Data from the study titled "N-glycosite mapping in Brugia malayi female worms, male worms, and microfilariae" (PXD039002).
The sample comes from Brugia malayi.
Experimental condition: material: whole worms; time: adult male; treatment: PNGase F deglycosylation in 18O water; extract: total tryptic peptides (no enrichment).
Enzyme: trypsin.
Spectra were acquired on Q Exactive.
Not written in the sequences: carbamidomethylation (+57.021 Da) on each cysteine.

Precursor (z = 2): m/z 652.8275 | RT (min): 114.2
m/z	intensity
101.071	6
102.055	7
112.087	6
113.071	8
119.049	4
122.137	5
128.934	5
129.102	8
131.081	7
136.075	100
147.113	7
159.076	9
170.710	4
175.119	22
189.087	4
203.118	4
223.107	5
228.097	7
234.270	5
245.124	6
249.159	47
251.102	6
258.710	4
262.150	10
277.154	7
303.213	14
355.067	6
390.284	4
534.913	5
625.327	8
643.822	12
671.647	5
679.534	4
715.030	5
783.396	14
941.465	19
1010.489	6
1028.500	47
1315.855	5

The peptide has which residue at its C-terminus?
Arginine, written R.

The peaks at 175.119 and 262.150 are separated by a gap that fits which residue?
gap=87.031; residue=serine (S); residue mass=87.032

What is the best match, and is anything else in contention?
LYSGTGTSYISR - confident, 99%

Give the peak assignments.
ion	m/z
imm. R-NH3	112.087
GT-CO internal	131.081
imm. Y	136.075
GT internal	159.076
y1	175.119
TS internal	189.087
YS-CO internal	223.107
y2-NH3	245.124
a2	249.159
YS internal	251.102
y2	262.150
b2	277.154
y5	625.327
precursor-H2O^2	643.822
y7	783.396
y9	941.465
y10-H2O	1010.489
y10	1028.500

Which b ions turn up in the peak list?
b2.

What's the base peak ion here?
Ion imm. Y is the peak at m/z 136.075: the immonium ion of tyrosine.

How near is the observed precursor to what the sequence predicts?
From the calculated m/z, 652.8277, an error of -0.3 ppm follows.

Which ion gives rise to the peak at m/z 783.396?
At m/z 783.396 the ion is y7, which denotes the last 7 residues (GTSYISR), charge 1+.